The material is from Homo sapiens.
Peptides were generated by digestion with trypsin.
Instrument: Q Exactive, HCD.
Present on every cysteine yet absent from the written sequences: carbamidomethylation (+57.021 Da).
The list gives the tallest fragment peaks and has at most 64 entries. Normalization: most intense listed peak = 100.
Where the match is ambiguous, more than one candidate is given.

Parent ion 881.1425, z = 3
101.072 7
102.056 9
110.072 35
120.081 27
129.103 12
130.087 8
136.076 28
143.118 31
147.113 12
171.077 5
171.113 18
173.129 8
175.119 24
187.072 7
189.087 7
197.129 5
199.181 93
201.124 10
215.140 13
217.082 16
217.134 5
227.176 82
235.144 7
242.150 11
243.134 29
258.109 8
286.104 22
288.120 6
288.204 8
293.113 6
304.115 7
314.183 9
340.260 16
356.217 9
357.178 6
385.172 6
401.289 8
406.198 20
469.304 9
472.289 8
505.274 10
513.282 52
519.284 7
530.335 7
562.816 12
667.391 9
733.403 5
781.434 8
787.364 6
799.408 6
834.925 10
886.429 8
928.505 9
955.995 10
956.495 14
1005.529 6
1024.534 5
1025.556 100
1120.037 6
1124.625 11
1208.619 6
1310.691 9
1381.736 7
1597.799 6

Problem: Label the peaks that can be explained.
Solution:
mz,ion
175.119,y1 +R
288.204,y2 +L
401.289,y3 +I
530.335,y4 +E
667.391,y5 +H
781.434,y6 +N
928.505,y7 +F
1025.556,y8 +P
513.282,y8++
1124.625,y9 +V
562.816,y9++
1310.691,y11 +GE
1381.736,y12 +A
1597.799,y14 +SE
799.408,y14++
834.925,y15++ +A
955.995,y16++ +K[GG]
1005.529,y17++ +V
227.176,b2 +LI
340.260,b3 +L
469.304,b4 +E
199.181,a2
187.072,internal-GE
189.087,internal-SE-CO
197.129,internal-VP
215.140,internal-LE-CO
217.082,internal-SE
243.134,internal-LE
258.109,internal-EAG
288.120,internal-ASE
293.113,internal-EY
314.183,internal-K[GG]A
356.217,internal-ILE
357.178,internal-AGEV
406.198,internal-LEY
519.284,internal-ILEY
102.056,imm. E
110.072,imm. H
120.081,imm. F
136.076,imm. Y
956.495,y16++ isotope

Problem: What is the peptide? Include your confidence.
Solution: LILEYVK[GG]ASEAGEVPFNHEILR [99%]

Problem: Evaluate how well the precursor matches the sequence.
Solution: The calculated value is m/z 881.1377, and the resulting error is +5.5 ppm.

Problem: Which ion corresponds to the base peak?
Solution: The ion at m/z 1025.556 is y8, corresponding to the last 8 residues (PFNHEILR), charge 1+.